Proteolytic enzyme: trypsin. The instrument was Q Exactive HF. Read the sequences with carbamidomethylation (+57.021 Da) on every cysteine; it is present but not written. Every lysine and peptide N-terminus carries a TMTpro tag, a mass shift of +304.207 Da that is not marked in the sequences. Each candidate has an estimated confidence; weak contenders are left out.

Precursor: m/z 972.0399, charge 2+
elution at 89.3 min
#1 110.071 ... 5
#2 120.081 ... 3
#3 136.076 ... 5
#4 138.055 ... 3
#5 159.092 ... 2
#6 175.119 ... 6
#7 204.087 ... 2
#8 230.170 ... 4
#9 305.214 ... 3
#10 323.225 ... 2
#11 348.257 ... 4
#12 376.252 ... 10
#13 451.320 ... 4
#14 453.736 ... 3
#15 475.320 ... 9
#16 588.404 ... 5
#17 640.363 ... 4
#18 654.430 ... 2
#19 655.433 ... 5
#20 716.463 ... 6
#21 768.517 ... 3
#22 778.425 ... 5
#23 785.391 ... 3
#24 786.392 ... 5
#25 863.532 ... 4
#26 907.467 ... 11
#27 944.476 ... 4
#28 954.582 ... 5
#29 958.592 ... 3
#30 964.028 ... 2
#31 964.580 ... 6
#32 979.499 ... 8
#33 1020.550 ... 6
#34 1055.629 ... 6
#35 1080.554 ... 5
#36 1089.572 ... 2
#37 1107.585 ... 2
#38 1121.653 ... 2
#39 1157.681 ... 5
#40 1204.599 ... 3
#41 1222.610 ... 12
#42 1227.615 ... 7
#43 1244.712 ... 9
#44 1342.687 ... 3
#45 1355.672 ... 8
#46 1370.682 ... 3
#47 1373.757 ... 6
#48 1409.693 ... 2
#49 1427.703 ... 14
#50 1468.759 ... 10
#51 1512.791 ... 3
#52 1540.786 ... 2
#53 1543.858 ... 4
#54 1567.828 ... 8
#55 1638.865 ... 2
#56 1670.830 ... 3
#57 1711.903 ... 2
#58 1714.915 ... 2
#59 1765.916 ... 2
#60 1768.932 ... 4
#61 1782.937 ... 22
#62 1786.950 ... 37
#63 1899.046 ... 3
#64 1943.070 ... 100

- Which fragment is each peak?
  y1 (175.119), y8 (979.499), y9 (1080.554), y10 (1227.615), y11 (1355.672), y12 (1468.759), y13 (1567.828), b1 (376.252), b2 (475.320), b3 (588.404), b4 (716.463), b5 (863.532), b6 (964.580), a1 (348.257), parent (1943.070), imm. F (120.081), imm. Y (136.076), imm. W (159.092), tag ion (305.214)

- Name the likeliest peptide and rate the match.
  AVLQFTPASWTYVR
Reliability: almost certain, 99%

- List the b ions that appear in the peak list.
  b1, b2, b3, b4, b5 and b6.